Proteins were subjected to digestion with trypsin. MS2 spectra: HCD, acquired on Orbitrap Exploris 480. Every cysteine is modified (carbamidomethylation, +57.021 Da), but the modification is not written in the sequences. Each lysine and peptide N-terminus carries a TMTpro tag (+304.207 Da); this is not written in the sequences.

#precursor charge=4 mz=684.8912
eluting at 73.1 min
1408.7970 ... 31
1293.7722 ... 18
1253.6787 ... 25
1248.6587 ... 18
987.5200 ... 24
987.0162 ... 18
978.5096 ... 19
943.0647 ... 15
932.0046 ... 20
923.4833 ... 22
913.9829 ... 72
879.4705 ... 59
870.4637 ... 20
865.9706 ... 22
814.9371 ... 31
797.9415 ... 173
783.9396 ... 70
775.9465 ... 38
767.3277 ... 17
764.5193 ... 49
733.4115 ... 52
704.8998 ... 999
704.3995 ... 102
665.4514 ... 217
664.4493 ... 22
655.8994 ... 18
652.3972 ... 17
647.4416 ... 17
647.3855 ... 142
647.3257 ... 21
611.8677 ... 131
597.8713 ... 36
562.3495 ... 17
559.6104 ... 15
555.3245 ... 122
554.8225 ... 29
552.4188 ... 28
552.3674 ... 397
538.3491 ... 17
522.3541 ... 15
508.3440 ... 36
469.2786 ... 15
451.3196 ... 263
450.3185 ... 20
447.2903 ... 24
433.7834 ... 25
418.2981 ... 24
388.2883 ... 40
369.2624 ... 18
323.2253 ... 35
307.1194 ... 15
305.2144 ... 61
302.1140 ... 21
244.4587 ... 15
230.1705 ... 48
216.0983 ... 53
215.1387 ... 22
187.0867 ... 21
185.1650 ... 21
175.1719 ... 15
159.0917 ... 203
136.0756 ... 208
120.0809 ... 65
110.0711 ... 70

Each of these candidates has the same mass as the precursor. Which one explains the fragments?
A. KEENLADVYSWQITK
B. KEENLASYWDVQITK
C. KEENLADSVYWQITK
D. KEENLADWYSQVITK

Option: D; peptide: KEENLADWYSQVITK.

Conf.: 0.99
Fragment assignments:
ion	m/z
immonium Y	136.0756
immonium W	159.0917
int. IT	215.1387
int. SQ	216.0983
int. DW	302.1140
cleaved tag	305.2144
b1 2+	369.2624
b2 2+	433.7834
y1	451.3196
y2	552.3674
b4 2+	555.3245
b5 2+	611.8677
b6 2+	647.3855
y3-H2O	647.4416
y3	665.4514
b7 2+	704.8998
y4	764.5193
b8 2+	797.9415
b9-H2O 2+	870.4637
b9 2+	879.4705
b10-H2O 2+	913.9829
b11-NH3 2+	978.5096
b11 2+	987.0162
b11 2+ M+1	987.5200
b6	1293.7722
b7	1408.7970